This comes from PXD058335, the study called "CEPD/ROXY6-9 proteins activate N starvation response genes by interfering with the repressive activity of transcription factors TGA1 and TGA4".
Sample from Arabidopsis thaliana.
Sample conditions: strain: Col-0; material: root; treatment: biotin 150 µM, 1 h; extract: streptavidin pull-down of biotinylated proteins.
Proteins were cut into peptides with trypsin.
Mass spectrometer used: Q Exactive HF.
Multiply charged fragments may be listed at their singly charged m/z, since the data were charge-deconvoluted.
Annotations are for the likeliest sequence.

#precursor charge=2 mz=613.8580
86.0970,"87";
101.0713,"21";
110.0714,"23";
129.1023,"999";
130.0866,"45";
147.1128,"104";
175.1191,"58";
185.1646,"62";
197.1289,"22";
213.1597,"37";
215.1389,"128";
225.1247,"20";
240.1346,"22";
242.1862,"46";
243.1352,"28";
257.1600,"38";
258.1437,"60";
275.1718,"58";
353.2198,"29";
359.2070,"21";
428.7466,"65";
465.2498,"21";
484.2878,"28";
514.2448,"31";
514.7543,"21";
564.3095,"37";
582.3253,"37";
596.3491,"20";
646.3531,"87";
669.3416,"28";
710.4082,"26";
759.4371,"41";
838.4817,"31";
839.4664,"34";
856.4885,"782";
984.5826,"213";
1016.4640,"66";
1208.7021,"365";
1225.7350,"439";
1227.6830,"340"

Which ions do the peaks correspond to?
| m/z | ion |
|---|---|
| 147.1128 | y1 +K |
| 275.1718 | y2 +Q |
| 646.3531 | y6 |
| 759.4371 | y7 +L |
| 856.4885 | y8 +P |
| 428.7466 | y8^2+ |
| 984.5826 | y9 +K |
| 243.1352 | b2 +EL |
| 129.1023 | y1-H2O |
| 130.0866 | y1-NH3 |
| 257.1600 | y2-H2O |
| 258.1437 | y2-NH3 |
| 838.4817 | y8-H2O |
| 839.4664 | y8-NH3 |
| 484.2878 | y9-NH3^2+ |
| 225.1247 | b2-H2O |
| 353.2198 | b3-H2O |
| 215.1389 | a2 |
| 582.3253 | int(PLGNTV) |
| 86.0970 | imm. L/I |
| 101.0713 | imm. Q |

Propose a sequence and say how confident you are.
ELKPLGNTVQK
Match confidence: secure, 99%

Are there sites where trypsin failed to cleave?
No missed sites.

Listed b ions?
b2.

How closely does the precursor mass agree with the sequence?
The calculated m/z comes out at 613.8588, for an error of -1.3 ppm.